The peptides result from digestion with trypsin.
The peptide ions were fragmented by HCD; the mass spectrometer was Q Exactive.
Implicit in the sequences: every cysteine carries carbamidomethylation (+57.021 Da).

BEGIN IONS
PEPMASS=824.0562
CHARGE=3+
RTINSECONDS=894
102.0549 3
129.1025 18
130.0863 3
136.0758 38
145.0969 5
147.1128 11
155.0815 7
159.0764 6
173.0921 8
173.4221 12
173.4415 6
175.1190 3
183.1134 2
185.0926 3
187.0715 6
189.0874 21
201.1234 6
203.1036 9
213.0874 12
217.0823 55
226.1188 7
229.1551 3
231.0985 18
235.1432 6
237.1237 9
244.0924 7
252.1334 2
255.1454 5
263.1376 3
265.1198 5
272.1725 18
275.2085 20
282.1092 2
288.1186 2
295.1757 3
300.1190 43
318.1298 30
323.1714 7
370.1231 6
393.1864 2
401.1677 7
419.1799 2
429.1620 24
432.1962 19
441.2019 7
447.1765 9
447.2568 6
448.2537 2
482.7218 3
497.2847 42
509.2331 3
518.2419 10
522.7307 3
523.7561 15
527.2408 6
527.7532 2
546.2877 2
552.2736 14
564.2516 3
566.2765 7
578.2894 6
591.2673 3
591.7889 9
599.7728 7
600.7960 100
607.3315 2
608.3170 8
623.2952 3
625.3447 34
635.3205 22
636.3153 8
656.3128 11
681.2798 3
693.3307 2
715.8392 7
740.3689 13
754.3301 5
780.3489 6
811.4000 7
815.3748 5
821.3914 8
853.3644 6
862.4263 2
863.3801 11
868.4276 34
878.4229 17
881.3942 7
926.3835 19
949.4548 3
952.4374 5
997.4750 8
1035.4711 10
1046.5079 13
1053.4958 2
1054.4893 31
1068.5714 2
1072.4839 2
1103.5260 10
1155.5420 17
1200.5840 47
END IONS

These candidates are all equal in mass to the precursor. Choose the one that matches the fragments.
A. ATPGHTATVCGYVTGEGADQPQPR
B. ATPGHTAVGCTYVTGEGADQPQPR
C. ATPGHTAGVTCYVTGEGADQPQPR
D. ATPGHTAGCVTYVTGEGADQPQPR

Option D.

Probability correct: 99%
Fragment ions:
- y1, 175.1190
- y2, 272.1725
- y4, 497.2847
- y5, 625.3447
- y6, 740.3689
- y7, 811.4000
- y8, 868.4276
- y9, 997.4750
- y10, 1054.4893
- y10^2, 527.7532
- y11, 1155.5420
- y20^2, 1072.4839
- b2, 173.0921
- b7, 636.3153
- b8, 693.3307
- b9, 853.3644
- b10, 952.4374
- b11, 1053.4958
- b11^2, 527.2408
- y2-NH3, 255.1454
- y5-NH3, 608.3170
- b2-H2O, 155.0815
- b3-H2O, 252.1334
- b11-H2O, 1035.4711
- b11-H2O^2, 518.2419
- b12-H2O^2, 599.7728
- a2, 145.0969
- internal-GEG, 244.0924
- internal-TGE, 288.1186
- internal-PQP, 323.1714
- internal-TPGH, 393.1864
- imm E, 102.0549
- imm Y, 136.0758